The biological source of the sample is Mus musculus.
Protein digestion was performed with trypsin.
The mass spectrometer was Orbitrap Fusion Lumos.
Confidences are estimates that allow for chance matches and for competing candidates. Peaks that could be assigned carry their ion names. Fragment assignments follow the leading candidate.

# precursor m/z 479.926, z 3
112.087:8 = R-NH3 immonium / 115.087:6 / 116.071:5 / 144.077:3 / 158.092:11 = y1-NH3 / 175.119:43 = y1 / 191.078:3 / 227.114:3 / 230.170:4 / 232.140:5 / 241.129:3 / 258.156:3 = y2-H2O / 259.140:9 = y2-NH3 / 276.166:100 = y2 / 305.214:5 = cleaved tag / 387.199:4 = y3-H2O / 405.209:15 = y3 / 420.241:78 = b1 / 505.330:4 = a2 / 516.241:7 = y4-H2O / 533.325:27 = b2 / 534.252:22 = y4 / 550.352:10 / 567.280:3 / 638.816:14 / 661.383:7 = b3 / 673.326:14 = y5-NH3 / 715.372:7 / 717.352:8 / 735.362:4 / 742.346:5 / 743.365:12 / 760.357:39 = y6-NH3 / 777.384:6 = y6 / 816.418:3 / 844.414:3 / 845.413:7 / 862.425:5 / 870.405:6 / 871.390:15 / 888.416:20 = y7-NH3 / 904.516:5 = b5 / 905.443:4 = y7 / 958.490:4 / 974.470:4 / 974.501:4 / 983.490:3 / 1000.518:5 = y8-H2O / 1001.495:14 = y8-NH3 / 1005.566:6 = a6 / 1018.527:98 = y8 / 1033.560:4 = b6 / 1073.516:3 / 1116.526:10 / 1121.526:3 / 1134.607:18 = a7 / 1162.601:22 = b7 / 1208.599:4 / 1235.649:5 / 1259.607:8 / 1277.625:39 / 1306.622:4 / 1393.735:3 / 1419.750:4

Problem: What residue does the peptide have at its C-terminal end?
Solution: Residue: arginine (R).

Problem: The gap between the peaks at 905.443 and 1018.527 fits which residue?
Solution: A gap of 113.084 fits leucine or isoleucine (L/I), residue mass 113.084.

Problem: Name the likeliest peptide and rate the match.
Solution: (tmtpro)-DLQSREETR (prob. 0.99)

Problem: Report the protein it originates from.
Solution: Protein NipSnap homolog 1 (Nipsnap1, O55125), residues 239 to 247.

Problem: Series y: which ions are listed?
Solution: y1, y2, y3, y4, y6, y7 and y8.